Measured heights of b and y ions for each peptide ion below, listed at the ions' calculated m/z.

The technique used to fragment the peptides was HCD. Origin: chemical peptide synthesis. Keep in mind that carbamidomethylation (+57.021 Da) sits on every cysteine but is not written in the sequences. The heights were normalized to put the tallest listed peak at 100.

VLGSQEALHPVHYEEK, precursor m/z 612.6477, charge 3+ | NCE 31
<peaks>
147.113 [30] (y(1)),
213.160 [47] (b(2)),
270.181 [8] (b(3)),
276.155 [37] (y(2)),
357.213 [7] (b(4)),
405.198 [10] (y(3)),
451.224 [23] (y(7)++),
519.754 [13] (y(8)++),
568.261 [31] (y(4)),
611.814 [15] (y(10)++),
634.841 [1] (b(12)++),
676.336 [11] (y(11)++),
705.320 [21] (y(5)),
716.373 [2] (b(13)++),
740.365 [9] (y(12)++),
783.881 [7] (y(13)++),
804.389 [12] (y(6)),
812.392 [100] (y(14)++),
868.934 [18] (y(15)++),
901.441 [70] (y(7)),
935.495 [7] (b(9)),
1032.547 [2] (b(10)),
1038.500 [26] (y(8)),
1151.584 [13] (y(9)),
1222.621 [9] (y(10)),
1351.664 [3] (y(11))
</peaks>

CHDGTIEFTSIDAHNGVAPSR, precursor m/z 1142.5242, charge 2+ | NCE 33
<peaks>
175.119 [24] (y(1)),
298.097 [100] (b(2)),
359.204 [33] (y(3)),
413.124 [32] (b(3)),
430.241 [28] (y(4)),
571.193 [27] (b(5)),
586.331 [21] (y(6)),
813.320 [20] (b(7)),
837.433 [21] (y(8)),
908.470 [91] (y(9)),
1023.497 [44] (y(10)),
1223.613 [43] (y(12)),
1324.660 [60] (y(13)),
1471.729 [56] (y(14)),
1600.771 [38] (y(15)),
1713.855 [23] (y(16))
</peaks>

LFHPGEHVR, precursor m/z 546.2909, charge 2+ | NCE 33
<peaks>
175.119 [8] (y(1)),
347.685 [8] (y(6)++),
398.219 [26] (b(3)),
411.246 [5] (y(3)),
416.215 [14] (y(7)++),
597.310 [11] (y(5)),
694.363 [100] (y(6)),
831.422 [8] (y(7))
</peaks>

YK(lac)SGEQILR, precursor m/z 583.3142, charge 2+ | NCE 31
<peaks>
175.119 [13] (y(1)),
288.203 [8] (y(2)),
364.187 [18] (b(2)),
401.287 [4] (y(3)),
451.219 [8] (b(3)),
496.258 [1] (b(8)++),
501.783 [7] (y(8)++),
508.240 [1] (b(4)),
529.346 [6] (y(4)),
637.283 [1] (b(5)),
658.388 [3] (y(5)),
715.410 [19] (y(6)),
765.341 [1] (b(6)),
802.442 [100] (y(7)),
878.425 [1] (b(7)),
991.509 [1] (b(8)),
1002.558 [9] (y(8))
</peaks>

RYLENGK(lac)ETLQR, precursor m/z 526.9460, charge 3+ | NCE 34
<peaks>
175.119 [38] (y(1)),
259.158 [1] (y(4)++),
303.178 [24] (y(2)),
320.172 [6] (b(2)),
367.185 [1] (b(6)++),
416.262 [20] (y(3)),
423.738 [3] (y(6)++),
433.256 [13] (b(3)),
509.270 [3] (y(8)++),
517.309 [72] (y(4)),
562.298 [21] (b(4)),
630.333 [1] (y(10)++),
646.352 [100] (y(5)),
676.341 [13] (b(5)),
733.363 [68] (b(6)),
846.468 [9] (y(6)),
903.489 [7] (y(7)),
933.479 [10] (b(7)),
1062.521 [4] (b(8)),
1163.569 [1] (b(9))
</peaks>

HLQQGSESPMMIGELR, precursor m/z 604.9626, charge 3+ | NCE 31
<peaks>
175.119 [85] (y(1)),
251.150 [6] (b(2)),
254.137 [7] (b(4)++),
282.648 [7] (b(5)++),
288.203 [23] (y(2)),
294.179 [8] (y(5)++),
326.164 [9] (b(6)++),
379.209 [10] (b(3)),
417.246 [4] (y(3)),
434.201 [6] (b(8)++),
473.746 [8] (y(8)++),
474.267 [100] (y(4)),
482.728 [9] (b(9)++),
507.267 [19] (b(4)),
564.289 [13] (b(5)),
581.783 [4] (y(10)++),
587.351 [50] (y(5)),
651.321 [15] (b(6)),
670.310 [15] (b(12)++),
718.392 [77] (y(6)),
780.363 [22] (b(7)),
838.411 [2] (y(15)++),
849.432 [21] (y(7)),
867.396 [35] (b(8)),
946.485 [32] (y(8)),
1033.517 [14] (y(9)),
1095.489 [12] (b(10)),
1226.529 [5] (b(11))
</peaks>

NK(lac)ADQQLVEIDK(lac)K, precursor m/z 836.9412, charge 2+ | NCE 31
<peaks>
147.113 [45] (y(1)),
315.166 [100] (b(2)),
347.229 [46] (y(2)),
386.203 [26] (b(3)),
462.256 [45] (y(3)),
485.254 [16] (b(8)++),
501.230 [8] (b(4)),
575.340 [16] (y(4)),
644.343 [11] (y(10)++),
663.830 [3] (b(11)++),
704.383 [42] (y(5)),
757.348 [18] (b(6)),
803.451 [55] (y(6)),
870.432 [6] (b(7)),
916.535 [11] (y(7)),
969.500 [3] (b(8)),
1211.627 [1] (b(10)),
1287.679 [36] (y(10)),
1358.716 [44] (y(11))
</peaks>

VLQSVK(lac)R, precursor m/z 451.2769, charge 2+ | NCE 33
<peaks>
175.119 [33] (y(1)),
213.160 [15] (b(2)),
375.235 [12] (y(2)),
474.303 [11] (y(3)),
561.336 [60] (y(4)),
689.394 [100] (y(5)),
802.478 [21] (y(6))
</peaks>

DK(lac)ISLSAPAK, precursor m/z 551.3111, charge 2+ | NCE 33
<peaks>
147.113 [64] (y(1)),
218.150 [8] (y(2)),
315.203 [89] (y(3)),
316.150 [91] (b(2)),
386.240 [17] (y(4)),
429.234 [15] (b(3)),
473.272 [25] (y(5)),
516.266 [3] (b(4)),
586.356 [16] (y(6)),
673.388 [100] (y(7)),
786.472 [76] (y(8))
</peaks>

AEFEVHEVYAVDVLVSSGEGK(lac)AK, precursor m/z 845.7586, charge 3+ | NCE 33
<peaks>
147.113 [25] (y(1)),
201.087 [16] (b(2)),
218.150 [18] (y(2)),
418.266 [9] (y(3)),
471.222 [6] (b(8)++),
475.287 [29] (y(4)),
477.198 [4] (b(4)),
552.753 [9] (b(9)++),
588.272 [26] (b(10)++),
604.330 [9] (y(5)),
637.806 [9] (b(11)++),
661.352 [43] (y(6)),
695.320 [15] (b(12)++),
713.325 [10] (b(6)),
748.384 [54] (y(7)),
835.416 [100] (y(8)),
842.368 [20] (b(7)),
934.484 [74] (y(9)),
941.436 [51] (b(8)),
1047.568 [25] (y(10)),
1104.500 [39] (b(9)),
1175.537 [44] (b(10)),
1274.605 [16] (b(11)),
1389.632 [62] (b(12)),
1488.701 [16] (b(13))
</peaks>